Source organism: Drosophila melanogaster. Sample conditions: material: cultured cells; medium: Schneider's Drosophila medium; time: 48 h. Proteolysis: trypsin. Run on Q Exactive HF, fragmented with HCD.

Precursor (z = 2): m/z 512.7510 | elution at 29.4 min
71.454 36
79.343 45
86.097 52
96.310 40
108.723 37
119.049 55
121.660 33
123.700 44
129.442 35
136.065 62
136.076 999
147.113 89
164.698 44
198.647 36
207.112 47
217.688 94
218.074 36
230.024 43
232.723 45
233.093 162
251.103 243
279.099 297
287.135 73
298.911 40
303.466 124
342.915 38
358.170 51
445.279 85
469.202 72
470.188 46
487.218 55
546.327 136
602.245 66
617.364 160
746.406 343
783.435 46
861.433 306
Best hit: YDEATNALK
Posterior probability: 99%
Other contenders: none in contention
Modifications: none | Calculated mass: 1023.4873 Da | Share of listed intensity explained: 66% | Bonds covered: 6 of 8 | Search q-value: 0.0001 | Precursor neutral mass: 1023.487 Da | Order not shown by the fragments: N6-L8
Peaks accounted for:
m/z 86.10: imm L/I
m/z 136.08: imm Y
m/z 147.11: y1
m/z 251.10: a2
m/z 279.10: b2
m/z 287.14: int(ATN)
m/z 445.28: y4
m/z 546.33: y5
m/z 617.36: y6
m/z 746.41: y7
m/z 861.43: y8